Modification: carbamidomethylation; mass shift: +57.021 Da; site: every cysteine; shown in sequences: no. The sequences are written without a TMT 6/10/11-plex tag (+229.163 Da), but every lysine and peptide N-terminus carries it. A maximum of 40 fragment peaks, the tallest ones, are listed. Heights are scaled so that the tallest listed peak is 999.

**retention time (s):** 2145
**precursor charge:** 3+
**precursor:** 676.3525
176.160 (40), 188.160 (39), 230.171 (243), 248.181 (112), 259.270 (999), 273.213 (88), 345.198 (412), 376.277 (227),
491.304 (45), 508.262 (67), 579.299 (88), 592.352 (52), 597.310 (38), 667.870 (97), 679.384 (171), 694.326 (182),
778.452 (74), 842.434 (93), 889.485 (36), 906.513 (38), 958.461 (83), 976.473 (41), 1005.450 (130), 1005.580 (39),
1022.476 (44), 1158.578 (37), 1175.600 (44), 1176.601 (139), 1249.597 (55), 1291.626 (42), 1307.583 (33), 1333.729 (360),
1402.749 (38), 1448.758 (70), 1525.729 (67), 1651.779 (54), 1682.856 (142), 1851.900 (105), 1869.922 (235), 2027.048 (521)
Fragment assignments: {"y1+ +K": 376.277, "y2+ +D": 491.304, "y3+ +T": 592.352, "y4+ +S": 679.384, "y5+ +V": 778.452, "y6+ +Q": 906.513, "y7+ +V": 1005.580, "y10+ +GRD": 1333.729, "y11+ +N[+0.9840]": 1448.758, "y13+ +YA": 1682.856, "b1+ +N[+0.9840]": 345.198, "b2+ +Y": 508.262, "b3+ +A": 579.299, "b4+ +N[+0.9840]": 694.326, "b7+ +GRD": 1022.476, "b9+ +VQ": 1249.597, "b13+": 1651.779, "y6-NH3+": 889.485, "b7-NH3+": 1005.450, "prec+": 2027.048, "cleaved tag": 230.171}
Peptide: N[+0.9840]YAN[+0.9840]GRDVQVSTDK, 99%
Modifications: deamidation on N1 and deamidation on N4 | Elemental formula: C80[13C]8H141N21[15N]2O31 | Theoretical neutral mass: 2026.0373 Da | Precursor mass error: -0.8 ppm | Matched intensity: 56% | Bonds covered: 11 of 13 | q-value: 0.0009 | Protein's organism: Bacillus subtilis

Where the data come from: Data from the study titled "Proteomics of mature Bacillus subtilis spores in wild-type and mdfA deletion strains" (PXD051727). Material from Bacillus subtilis PY79 was analysed. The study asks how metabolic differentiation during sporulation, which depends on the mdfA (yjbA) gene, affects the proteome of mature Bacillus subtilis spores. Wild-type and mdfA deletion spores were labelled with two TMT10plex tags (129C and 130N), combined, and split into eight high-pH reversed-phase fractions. Sample conditions: strain: PY79; material: mature spores; extract: high pH reversed-phase peptide fraction; fraction: 1. Cleavage enzyme: trypsin. Measurements were performed with Orbitrap Fusion as the instrument.